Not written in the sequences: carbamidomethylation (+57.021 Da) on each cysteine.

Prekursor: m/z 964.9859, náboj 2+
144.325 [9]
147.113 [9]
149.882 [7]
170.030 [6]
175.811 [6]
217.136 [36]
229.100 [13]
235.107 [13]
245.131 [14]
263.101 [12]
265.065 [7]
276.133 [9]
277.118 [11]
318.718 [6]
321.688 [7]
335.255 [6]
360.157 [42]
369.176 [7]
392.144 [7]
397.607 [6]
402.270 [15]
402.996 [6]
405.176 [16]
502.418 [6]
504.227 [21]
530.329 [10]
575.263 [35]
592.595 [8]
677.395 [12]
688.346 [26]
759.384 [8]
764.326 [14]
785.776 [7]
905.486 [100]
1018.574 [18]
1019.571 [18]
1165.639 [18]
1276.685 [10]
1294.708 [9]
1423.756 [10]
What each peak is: y1 (147.113), a2 (217.136), int. PM (229.100), int. DF-CO (235.107), b2 (245.131), int. DF (263.101), int. QF (276.133), int. FE (277.118), b3 (360.157), int. DFE (392.144), y4 (402.270), int. FEQ (405.176), int. PMFQ (504.227), y5 (530.329), int. PMFQA (575.263), y6 (677.395), int. PMFQAI (688.346), b6 (764.326), y8 (905.486), y9 (1018.574), y9 13C (1019.571), y10 (1165.639)
Putative peptide: MLDFEQFLPMFQAIAK
Posterior probability: 99%
Could also be: none found
PTMs: none | Formula: C91H137N19O23S2 | Precursor mass error: -0.2 ppm | Share of listed intensity explained: 78% | Bonds covered: 9 of 15 | Protein match: EF-hand domain-containing protein (zgc:153867, A0A671X442) | Protein's organism: Sparus aurata | Residues the ladder does not order: M1-L2, F4-Q6, P9-M10, A13-A15

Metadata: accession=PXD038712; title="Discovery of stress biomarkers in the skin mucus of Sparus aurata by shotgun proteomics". Organism: Sparus aurata. Skin mucus diluted, solubilised with DTT/EDTA buffer, cleaned up with a 2D clean-up kit, SP3 preparation, trypsin/LysC digestion; nanoLC C18 (50 cm) on Q Exactive, positive DDA top-10 HCD. Experimental condition: material: skin mucus; treatment: hypoxia. For digestion, trypsin was used. The mass spectrometer used for acquisition was Q Exactive.